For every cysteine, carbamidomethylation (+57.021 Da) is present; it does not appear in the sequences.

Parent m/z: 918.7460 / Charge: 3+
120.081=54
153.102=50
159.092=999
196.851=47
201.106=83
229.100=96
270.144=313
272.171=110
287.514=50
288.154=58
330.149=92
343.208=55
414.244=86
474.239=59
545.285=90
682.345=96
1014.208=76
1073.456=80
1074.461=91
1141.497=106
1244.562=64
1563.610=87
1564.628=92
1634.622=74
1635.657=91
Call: SSLWPMTFGLACCAVEMMHMAAPR [90%]
Modified residues: only the fixed ones
Calculated mass: 2753.2079 Da
Precursor mass error: +3.0 ppm
Intensity explained: 74%
Protein: NADH dehydrogenase [ubiquinone] iron-sulfur protein 7, mitochondrial (NDUFS7, O75251)
Residues: 77-100
Species: Homo sapiens
Neutral mass: 2753.216 Da
Residues the ladder does not order: S1-L3, W4-V15, E16-M18, P23-R24
Peak identities: F immonium (120.081) | W immonium (159.092) | internal PM-28 (201.106) | internal PM (229.100) | b3-18 (270.144) | y2 (272.171) | b3 (288.154) | internal PMT (330.149) | y3 (343.208) | y4 (414.244) | y5 (545.285) | y6 (682.345) | y9 (1073.456) | y9 M+1 (1074.461)

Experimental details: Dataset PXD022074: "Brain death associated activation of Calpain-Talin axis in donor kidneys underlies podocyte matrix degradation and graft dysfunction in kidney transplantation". The analysed material came from Homo sapiens. Recorded for this sample: run type: fraction series; material: kidney cortex biopsy, pooled; fraction: gel slice 20. The digest was prepared with trypsin. What were the spectra measured on? Q Exactive HF.